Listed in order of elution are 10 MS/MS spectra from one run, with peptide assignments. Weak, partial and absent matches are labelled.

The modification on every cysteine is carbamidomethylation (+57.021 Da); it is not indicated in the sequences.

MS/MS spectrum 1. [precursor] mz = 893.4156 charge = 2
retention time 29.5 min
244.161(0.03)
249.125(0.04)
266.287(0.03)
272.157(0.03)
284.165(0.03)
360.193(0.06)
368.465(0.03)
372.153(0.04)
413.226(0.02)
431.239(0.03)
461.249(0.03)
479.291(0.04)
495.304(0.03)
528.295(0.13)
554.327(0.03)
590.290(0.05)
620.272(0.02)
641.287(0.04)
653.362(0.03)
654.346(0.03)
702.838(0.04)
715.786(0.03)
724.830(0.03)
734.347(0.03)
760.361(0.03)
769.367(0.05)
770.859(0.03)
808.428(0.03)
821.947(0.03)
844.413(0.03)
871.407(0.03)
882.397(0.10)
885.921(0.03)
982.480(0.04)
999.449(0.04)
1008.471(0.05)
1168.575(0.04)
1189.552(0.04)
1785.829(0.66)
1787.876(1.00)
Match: TFAGGADDYMTKPFHK (fairly confident)
Peak labels:
- 249.125: b(2)
- 431.239: y(3)
- 528.295: y(4)
- 620.272: b(7)
- 724.830: y(13)-H2O²⁺
- 760.361: y(14)-H2O²⁺
- 769.367: y(14)²⁺
- 1785.829: precursor

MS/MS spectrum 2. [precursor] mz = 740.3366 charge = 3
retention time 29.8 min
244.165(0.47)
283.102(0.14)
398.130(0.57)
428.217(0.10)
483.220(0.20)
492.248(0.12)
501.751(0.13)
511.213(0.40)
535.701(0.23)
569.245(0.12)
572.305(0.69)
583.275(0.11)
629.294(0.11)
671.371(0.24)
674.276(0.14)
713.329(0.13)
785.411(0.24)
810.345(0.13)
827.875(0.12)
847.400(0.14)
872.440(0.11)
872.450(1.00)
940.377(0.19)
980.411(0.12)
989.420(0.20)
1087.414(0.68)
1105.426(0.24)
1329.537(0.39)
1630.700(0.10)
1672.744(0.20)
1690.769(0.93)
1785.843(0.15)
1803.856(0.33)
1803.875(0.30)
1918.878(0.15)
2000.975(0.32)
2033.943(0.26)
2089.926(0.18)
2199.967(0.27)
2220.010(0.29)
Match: EGNDLYHEM[+15.9949]IESNVNVDPK (confident)
Peak labels:
- 244.165: y(2)
- 283.102: b(3)-H2O
- 398.130: b(4)-H2O
- 428.217: y(8)-NH3²⁺
- 492.248: y(9)-H2O²⁺
- 511.213: b(5)-H2O
- 572.305: y(5)
- 671.371: y(6)
- 674.276: b(11)²⁺
- 785.411: y(7)
- 872.450: y(8)
- 940.377: b(8)-H2O
- 1087.414: b(9)-H2O
- 1105.426: b(9)
- 1329.537: b(11)-H2O
- 1672.744: y(14)-H2O
- 1690.769: y(14)
- 1785.843: y(15)-H2O
- 1803.856: y(15)
- 1918.878: y(16)
- 2089.926: y(18)

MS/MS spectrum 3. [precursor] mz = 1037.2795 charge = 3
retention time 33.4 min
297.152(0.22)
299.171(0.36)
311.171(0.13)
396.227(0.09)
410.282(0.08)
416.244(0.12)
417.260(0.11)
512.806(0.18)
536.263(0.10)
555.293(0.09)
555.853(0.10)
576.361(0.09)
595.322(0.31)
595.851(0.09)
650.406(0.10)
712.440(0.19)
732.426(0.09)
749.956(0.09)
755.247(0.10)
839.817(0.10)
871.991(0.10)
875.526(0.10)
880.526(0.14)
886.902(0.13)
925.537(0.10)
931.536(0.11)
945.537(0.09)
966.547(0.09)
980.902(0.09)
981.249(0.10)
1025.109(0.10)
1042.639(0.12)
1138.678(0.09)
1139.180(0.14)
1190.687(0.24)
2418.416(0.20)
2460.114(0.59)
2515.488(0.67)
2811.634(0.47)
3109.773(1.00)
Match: AVQPAQPAAPLAKPPVVAAAAPAAAPAPAKPATK (fairly confident)
Peak labels:
- 299.171: b(3)
- 311.171: internal AAAP
- 396.227: b(4)
- 416.244: y(4)
- 595.322: b(6)
- 595.851: y(13)²⁺
- 712.440: y(7)
- 880.526: y(9)
- 925.537: y(21)-NH3²⁺
- 1025.109: y(23)-NH3²⁺
- 1138.678: y(25)²⁺
- 1139.180: y(25)²⁺ M+1
- 1190.687: y(13)
- 2418.416: y(27)
- 2515.488: y(28)
- 2811.634: y(31)

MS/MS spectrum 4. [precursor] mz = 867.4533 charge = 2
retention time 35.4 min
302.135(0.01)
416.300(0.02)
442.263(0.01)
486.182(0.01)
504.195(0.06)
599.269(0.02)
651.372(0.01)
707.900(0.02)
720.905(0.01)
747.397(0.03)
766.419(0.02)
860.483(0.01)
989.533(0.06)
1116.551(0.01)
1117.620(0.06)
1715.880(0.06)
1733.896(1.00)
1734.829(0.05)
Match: SDTEALKELESDLKR (confident)
Peak labels:
- 302.135: internal TEA
- 416.300: y(3)
- 442.263: internal EALK
- 486.182: b(5)-H2O
- 504.195: b(5)
- 599.269: b(6)-H2O
- 651.372: y(11)²⁺
- 747.397: y(6)
- 766.419: y(13)²⁺
- 860.483: y(7)
- 989.533: y(8)
- 1116.551: b(10)
- 1117.620: y(9)
- 1733.896: precursor

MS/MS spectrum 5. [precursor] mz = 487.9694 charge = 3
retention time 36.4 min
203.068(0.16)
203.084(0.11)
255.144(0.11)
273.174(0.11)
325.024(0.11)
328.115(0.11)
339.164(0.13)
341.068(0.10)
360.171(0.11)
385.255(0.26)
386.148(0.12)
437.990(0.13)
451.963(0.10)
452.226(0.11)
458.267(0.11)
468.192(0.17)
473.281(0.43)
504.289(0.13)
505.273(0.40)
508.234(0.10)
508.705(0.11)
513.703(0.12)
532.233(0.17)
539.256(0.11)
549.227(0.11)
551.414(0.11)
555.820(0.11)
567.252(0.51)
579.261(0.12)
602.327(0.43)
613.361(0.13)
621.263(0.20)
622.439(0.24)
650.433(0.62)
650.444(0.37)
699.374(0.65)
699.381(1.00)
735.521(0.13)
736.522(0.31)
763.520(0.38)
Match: IVRPIAIPELNAR (fairly confident)
Peak labels:
- 473.281: y(4)
- 602.327: y(5)
- 622.439: a(6)
- 650.433: b(6)
- 699.381: y(6)
- 735.521: a(7)
- 763.520: b(7)

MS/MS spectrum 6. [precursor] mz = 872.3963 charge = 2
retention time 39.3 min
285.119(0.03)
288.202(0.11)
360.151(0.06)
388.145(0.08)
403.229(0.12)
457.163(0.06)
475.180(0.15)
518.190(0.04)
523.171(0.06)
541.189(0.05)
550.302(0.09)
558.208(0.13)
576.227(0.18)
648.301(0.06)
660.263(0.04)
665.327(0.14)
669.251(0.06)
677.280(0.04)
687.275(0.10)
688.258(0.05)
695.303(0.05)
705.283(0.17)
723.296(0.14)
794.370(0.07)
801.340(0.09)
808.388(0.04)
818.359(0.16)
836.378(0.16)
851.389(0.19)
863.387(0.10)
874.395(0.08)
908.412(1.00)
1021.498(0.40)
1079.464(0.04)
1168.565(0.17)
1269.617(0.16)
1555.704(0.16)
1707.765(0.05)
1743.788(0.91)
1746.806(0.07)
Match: STNGDTFLGGEDFDLR (confident)
Peak labels:
- 285.119: b(3)-H2O
- 288.202: y(2)
- 360.151: b(4)
- 388.145: internal TNGD
- 403.229: y(3)
- 457.163: b(5)-H2O
- 475.180: b(5)
- 550.302: y(4)
- 576.227: b(6)
- 648.301: y(5)-NH3
- 665.327: y(5)
- 695.303: a(7)
- 705.283: b(7)-H2O
- 723.296: b(7)
- 794.370: y(6)
- 808.388: a(8)
- 836.378: b(8)
- 851.389: y(7)
- 863.387: precursor-H2O²⁺
- 908.412: y(8)
- 1021.498: y(9)
- 1079.464: b(11)
- 1168.565: y(10)
- 1269.617: y(11)
- 1555.704: y(14)
- 1743.788: precursor

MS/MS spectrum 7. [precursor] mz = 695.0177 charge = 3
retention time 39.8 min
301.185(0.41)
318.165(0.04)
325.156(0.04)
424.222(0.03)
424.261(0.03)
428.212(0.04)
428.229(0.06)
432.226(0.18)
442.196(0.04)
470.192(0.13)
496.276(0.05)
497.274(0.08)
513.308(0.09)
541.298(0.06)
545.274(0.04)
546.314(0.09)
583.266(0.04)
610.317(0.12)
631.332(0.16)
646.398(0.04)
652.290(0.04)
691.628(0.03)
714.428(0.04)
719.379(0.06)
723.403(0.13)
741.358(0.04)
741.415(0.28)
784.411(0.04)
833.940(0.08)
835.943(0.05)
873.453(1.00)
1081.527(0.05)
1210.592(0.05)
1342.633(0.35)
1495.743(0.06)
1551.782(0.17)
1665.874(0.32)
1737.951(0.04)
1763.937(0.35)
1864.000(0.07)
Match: AGLGELSLPENEPGSSIMPGK (fairly confident)
Peak labels:
- 301.185: y(3)
- 428.212: b(5)
- 428.229: y(9)-H2O²⁺
- 432.226: y(4)
- 470.192: internal PENE
- 541.298: b(6)
- 610.317: b(7)-H2O
- 719.379: y(7)
- 723.403: b(8)-H2O
- 741.415: b(8)
- 873.453: y(9)
- 1210.592: b(12)
- 1342.633: y(13)

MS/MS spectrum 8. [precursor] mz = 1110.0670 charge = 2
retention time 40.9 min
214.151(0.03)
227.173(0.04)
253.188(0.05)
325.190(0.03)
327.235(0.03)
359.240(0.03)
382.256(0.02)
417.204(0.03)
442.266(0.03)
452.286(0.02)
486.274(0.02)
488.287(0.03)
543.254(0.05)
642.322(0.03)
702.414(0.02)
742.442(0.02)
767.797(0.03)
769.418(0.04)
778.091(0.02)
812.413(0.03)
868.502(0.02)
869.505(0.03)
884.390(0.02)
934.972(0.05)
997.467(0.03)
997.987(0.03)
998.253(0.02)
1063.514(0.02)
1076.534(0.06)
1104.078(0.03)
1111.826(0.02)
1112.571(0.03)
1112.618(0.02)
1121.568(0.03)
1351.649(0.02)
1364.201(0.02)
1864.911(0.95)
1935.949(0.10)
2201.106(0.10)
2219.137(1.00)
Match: LIGAPPGYVGYDEGGALTEAIR (fairly confident)
Peak labels:
- 227.173: b(2)
- 359.240: y(3)
- 452.286: b(5)
- 488.287: y(4)
- 702.414: y(6)
- 769.418: b(8)
- 868.502: b(9)
- 1351.649: y(13)
- 1864.911: y(18)
- 1935.949: y(19)
- 2219.137: precursor

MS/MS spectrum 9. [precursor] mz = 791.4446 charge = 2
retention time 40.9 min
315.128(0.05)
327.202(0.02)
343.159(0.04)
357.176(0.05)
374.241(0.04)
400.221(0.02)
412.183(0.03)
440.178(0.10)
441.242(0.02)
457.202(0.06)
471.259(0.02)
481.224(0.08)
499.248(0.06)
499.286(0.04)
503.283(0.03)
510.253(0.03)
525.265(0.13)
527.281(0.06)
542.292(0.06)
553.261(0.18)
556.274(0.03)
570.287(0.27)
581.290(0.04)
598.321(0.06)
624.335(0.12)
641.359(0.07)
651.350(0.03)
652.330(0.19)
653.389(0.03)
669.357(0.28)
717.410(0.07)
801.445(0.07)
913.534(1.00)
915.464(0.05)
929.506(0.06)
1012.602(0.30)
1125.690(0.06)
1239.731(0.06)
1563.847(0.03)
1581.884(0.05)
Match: AAAENLVPVTLELGGK (fairly confident)
Peak labels:
- 315.128: internal AEN
- 327.202: internal NLV
- 343.159: b(4)
- 357.176: internal ENL
- 374.241: y(4)
- 440.178: b(5)-NH3
- 457.202: b(5)
- 503.283: y(5)
- 542.292: a(6)
- 553.261: b(6)-NH3
- 570.287: b(6)
- 641.359: a(7)
- 651.350: b(7)-H2O
- 652.330: b(7)-NH3
- 653.389: internal PVTLEL
- 669.357: b(7)
- 717.410: y(7)
- 913.534: y(9)
- 1012.602: y(10)
- 1125.690: y(11)
- 1239.731: y(12)
- 1581.884: precursor

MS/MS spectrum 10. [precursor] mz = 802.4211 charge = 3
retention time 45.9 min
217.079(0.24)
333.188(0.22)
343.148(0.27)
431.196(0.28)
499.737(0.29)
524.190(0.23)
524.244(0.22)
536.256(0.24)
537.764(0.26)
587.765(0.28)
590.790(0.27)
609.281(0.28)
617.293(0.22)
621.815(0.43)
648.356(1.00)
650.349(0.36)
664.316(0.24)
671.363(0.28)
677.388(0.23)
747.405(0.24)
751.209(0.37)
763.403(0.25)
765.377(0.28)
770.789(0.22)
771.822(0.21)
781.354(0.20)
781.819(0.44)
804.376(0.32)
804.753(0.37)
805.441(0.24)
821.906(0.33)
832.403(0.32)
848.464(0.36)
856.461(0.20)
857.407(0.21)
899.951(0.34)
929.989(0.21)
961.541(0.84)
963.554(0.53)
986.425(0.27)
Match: LTGAM[+15.9949]PEGATATDLVLTVTQMLR (tentative)
Peak labels:
- 648.356: y(5)
- 747.405: y(6)
- 848.464: y(7)
- 961.541: y(8)

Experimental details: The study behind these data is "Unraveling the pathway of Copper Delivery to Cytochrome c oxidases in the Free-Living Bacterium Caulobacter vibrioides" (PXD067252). Organism(s): Caulobacter vibrioides NA1000. Experimental condition: strain: NA1000; material: whole cells. Protein digestion was performed with trypsin. These spectra were measured on timsTOF Pro.